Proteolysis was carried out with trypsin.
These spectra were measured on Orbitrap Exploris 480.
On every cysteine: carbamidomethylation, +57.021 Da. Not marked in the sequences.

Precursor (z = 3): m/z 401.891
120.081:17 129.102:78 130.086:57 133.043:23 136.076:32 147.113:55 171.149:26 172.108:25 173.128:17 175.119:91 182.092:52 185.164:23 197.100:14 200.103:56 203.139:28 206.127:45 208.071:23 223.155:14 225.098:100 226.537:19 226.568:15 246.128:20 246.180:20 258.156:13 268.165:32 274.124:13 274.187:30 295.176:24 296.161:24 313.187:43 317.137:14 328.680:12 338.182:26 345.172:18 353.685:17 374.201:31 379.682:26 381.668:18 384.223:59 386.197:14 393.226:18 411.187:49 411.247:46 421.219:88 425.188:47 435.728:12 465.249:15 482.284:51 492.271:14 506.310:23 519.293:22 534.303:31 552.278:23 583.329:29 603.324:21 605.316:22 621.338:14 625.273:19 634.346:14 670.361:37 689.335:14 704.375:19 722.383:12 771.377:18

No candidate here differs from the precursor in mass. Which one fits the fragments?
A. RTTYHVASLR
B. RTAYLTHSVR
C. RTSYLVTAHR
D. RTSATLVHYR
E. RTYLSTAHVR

E, that is, RTYLSTAHVR. The b and y ions that match come to 2 for A, 3 for B, 4 for C, 3 for D and 12 for E.

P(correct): 0.99
Fragment annotation: 175.119: y1 | 421.219: b3 | 482.284: y4 | 411.247: y3 | 206.127: y3(2+) | 670.361: y6 | 136.076: immonium Y | 534.303: b4 | 274.187: y2 | 583.329: y5 | 506.310: a4 | 603.324: b5-H2O | 704.375: b6-H2O | 393.226: a3 | 621.338: b5 | 258.156: b2 | 722.383: b6